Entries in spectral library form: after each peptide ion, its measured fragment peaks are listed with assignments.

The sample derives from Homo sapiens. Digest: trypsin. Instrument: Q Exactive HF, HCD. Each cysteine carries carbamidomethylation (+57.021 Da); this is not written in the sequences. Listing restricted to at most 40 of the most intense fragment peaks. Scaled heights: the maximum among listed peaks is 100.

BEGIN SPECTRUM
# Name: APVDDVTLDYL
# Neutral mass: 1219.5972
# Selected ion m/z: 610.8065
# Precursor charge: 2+
| Product m/z | rel_int | Annotation |
| --- | --- | --- |
| 101.408 | 4 |  |
| 102.056 | 5 |  |
| 104.053 | 7 |  |
| 104.781 | 5 |  |
| 113.377 | 4 |  |
| 120.081 | 37 |  |
| 124.037 | 5 |  |
| 129.935 | 5 |  |
| 132.102 | 34 | y1 |
| 136.076 | 100 | Imm-Y |
| 141.103 | 6 | a2 |
| 143.118 | 6 |  |
| 166.087 | 11 |  |
| 169.097 | 21 | b2 |
| 182.082 | 5 |  |
| 185.165 | 5 |  |
| 187.072 | 24 |  |
| 206.670 | 5 |  |
| 229.119 | 7 |  |
| 235.900 | 5 |  |
| 239.095 | 21 |  |
| 241.366 | 5 |  |
| 249.160 | 5 |  |
| 251.103 | 21 |  |
| 263.139 | 26 |  |
| 279.134 | 28 |  |
| 285.010 | 10 |  |
| 295.165 | 11 | y2 |
| 299.062 | 17 |  |
| 304.207 | 7 |  |
| 312.155 | 10 | int(PVD) |
| 355.070 | 62 |  |
| 404.753 | 5 |  |
| 427.183 | 19 | int(PVDD) |
| 498.218 | 10 | b5 |
| 597.289 | 11 | b6 |
| 680.323 | 6 | b7-H2O |
| 784.860 | 5 |  |
END SPECTRUM
Certainty: confident

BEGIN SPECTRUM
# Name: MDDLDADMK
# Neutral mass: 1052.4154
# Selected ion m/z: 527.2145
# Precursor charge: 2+
| Product m/z | rel_int | Annotation |
| --- | --- | --- |
| 101.071 | 7 |  |
| 102.055 | 7 |  |
| 104.053 | 50 | Imm-M |
| 110.072 | 27 |  |
| 120.081 | 32 |  |
| 129.066 | 50 |  |
| 129.103 | 39 | y1-H2O |
| 130.050 | 7 |  |
| 130.086 | 25 | y1-NH3 |
| 132.081 | 29 |  |
| 136.076 | 21 |  |
| 147.113 | 36 | y1 |
| 155.081 | 8 |  |
| 159.092 | 9 |  |
| 175.119 | 26 |  |
| 187.087 | 43 |  |
| 204.135 | 21 |  |
| 212.052 | 9 |  |
| 212.063 | 8 |  |
| 219.080 | 7 | a2 |
| 244.165 | 8 |  |
| 260.139 | 100 |  |
| 267.116 | 7 |  |
| 278.153 | 32 | y2 |
| 288.134 | 88 |  |
| 312.166 | 29 |  |
| 329.194 | 9 |  |
| 344.145 | 8 |  |
| 362.100 | 7 | b3 |
| 464.218 | 6 | y4 |
| 503.258 | 23 |  |
| 564.276 | 8 |  |
| 579.244 | 7 | y5 |
| 625.330 | 24 |  |
| 666.321 | 66 |  |
| 738.417 | 20 |  |
| 765.389 | 87 |  |
| 807.357 | 8 | y7 |
| 823.501 | 8 |  |
| 922.381 | 24 | y8 |
END SPECTRUM
Certainty: confident

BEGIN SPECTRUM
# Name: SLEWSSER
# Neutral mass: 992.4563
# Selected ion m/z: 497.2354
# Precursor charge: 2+
| Product m/z | rel_int | Annotation |
| --- | --- | --- |
| 102.056 | 13 | Imm-E |
| 110.072 | 13 |  |
| 120.081 | 11 |  |
| 129.102 | 7 |  |
| 130.065 | 7 |  |
| 131.082 | 6 |  |
| 136.076 | 7 |  |
| 147.113 | 7 |  |
| 157.061 | 4 |  |
| 159.077 | 11 |  |
| 159.092 | 8 | Imm-W |
| 171.077 | 4 |  |
| 173.129 | 100 | a2 |
| 175.119 | 19 | y1 |
| 189.088 | 4 | int(SE-CO) |
| 201.124 | 26 | b2 |
| 204.134 | 5 |  |
| 215.140 | 3 |  |
| 217.082 | 5 | int(SE) |
| 218.150 | 5 |  |
| 223.156 | 5 |  |
| 231.113 | 6 |  |
| 249.124 | 3 |  |
| 259.093 | 4 |  |
| 270.124 | 9 |  |
| 288.134 | 3 |  |
| 298.119 | 6 |  |
| 330.166 | 4 | b3 |
| 351.203 | 5 |  |
| 391.193 | 7 | y3 |
| 465.246 | 8 |  |
| 478.226 | 27 | y4 |
| 578.331 | 4 |  |
| 664.306 | 37 | y5 |
| 707.372 | 4 |  |
| 721.367 | 3 |  |
| 775.338 | 6 | y6-H2O |
| 793.348 | 39 | y6 |
| 855.515 | 4 |  |
| 893.437 | 4 |  |
END SPECTRUM
Certainty: confident